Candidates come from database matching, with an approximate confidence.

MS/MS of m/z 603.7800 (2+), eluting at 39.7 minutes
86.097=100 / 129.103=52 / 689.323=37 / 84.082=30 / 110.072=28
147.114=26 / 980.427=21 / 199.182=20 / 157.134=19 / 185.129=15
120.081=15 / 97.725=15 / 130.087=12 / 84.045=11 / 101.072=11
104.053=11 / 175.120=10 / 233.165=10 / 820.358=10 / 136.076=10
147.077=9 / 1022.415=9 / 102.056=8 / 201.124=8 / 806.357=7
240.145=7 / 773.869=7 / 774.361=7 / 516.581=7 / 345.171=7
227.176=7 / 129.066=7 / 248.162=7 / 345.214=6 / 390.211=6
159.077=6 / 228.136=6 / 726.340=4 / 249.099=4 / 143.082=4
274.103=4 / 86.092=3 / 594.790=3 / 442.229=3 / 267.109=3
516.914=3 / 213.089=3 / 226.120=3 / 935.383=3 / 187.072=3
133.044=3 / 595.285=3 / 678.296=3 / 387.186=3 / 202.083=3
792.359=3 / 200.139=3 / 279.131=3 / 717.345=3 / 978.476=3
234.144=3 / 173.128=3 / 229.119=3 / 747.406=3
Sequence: LASDMPSDSQR, 99%
Mods: none; Matched intensity: 38%; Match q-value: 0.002; Protein: Phosphotriesterase-related protein (v1g177083, A7RFA1); Position in protein: 268-278; Neutral mass: 1205.545 Da; Termini: one end was not made by the enzyme
Peak labels:
* 86.097 = immonium L/I
* 689.323 = y6
* 157.134 = a2
* 185.129 = b2
* 84.045 = immonium Q-NH3
* 101.072 = immonium Q
* 104.053 = immonium M
* 175.120 = y1
* 820.358 = y7
* 1022.415 = y9
* 345.171 = y6²⁺
* 390.211 = y3
* 274.103 = int(ASD)
* 935.383 = y8
* 387.186 = b4

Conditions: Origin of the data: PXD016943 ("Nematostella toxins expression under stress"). The sample is from Nematostella vectensis. The study asks how abiotic stress affects venom (toxin) production in the sea anemone Nematostella vectensis from populations along a latitudinal cline. For proteomics, female polyps from a Massachusetts and a North Carolina population were exposed to a combined stress (heat, salinity, UV) or kept at control conditions, and their proteomes were compared by label-free quantification, with control and stress samples run in pairs and technical triplicates. Recorded for this sample: material: whole polyps (3 females pooled); strain: North Carolina population; treatment: control (20 °C, normal conditions). For digestion, trypsin was used. Fragmentation was carried out by HCD, with Q Exactive as the instrument.